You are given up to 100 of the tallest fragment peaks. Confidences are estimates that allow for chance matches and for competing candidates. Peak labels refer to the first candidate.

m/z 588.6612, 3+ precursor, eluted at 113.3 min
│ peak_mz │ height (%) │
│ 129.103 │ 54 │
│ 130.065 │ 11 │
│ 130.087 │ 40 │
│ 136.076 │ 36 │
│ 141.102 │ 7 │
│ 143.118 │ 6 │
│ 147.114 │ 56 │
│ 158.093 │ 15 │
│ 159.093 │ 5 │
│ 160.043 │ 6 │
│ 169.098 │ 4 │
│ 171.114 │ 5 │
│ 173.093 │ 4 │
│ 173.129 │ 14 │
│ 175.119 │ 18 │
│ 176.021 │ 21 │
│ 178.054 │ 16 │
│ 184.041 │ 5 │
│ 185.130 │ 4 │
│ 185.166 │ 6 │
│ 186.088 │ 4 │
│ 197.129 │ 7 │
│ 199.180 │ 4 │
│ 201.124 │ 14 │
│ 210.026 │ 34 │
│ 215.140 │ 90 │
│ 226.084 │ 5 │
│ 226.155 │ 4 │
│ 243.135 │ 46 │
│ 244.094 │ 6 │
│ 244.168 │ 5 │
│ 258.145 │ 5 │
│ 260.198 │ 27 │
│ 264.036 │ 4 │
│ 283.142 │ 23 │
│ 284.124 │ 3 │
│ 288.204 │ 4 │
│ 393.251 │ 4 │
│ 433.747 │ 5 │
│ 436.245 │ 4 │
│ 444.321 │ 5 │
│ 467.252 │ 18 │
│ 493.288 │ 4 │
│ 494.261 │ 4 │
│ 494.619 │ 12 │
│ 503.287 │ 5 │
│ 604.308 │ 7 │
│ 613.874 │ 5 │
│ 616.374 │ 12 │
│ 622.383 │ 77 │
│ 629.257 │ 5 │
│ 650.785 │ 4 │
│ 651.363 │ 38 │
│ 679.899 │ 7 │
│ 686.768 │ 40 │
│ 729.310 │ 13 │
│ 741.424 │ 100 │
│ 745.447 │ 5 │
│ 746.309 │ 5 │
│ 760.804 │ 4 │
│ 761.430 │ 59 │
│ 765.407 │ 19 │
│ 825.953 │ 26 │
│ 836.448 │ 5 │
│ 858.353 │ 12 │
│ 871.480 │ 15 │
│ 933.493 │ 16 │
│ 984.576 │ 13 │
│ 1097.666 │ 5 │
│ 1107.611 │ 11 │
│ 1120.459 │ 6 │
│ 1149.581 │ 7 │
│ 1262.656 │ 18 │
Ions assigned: 215.140: a2; 622.383: y11++; 761.430: y13++; 147.114: y1; 129.103: y1-H2O; 243.135: b2; 130.087: y1-NH3; 136.076: imm Y; 260.198: y2; 825.953: y14++; 679.899: y12++; 444.321: y4; 613.874: y11-NH3++
Peptide call: IEYDPNRTAFIALIK
Certainty: low, 50%
Also possible: LEYDPNRTAFIALIK, low, 50%
These differ only by I and L, which have the same mass.
Observed mass: 1762.962 Da

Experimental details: The protein sample was treated with trypsin for digestion. Spectra were acquired on Q Exactive.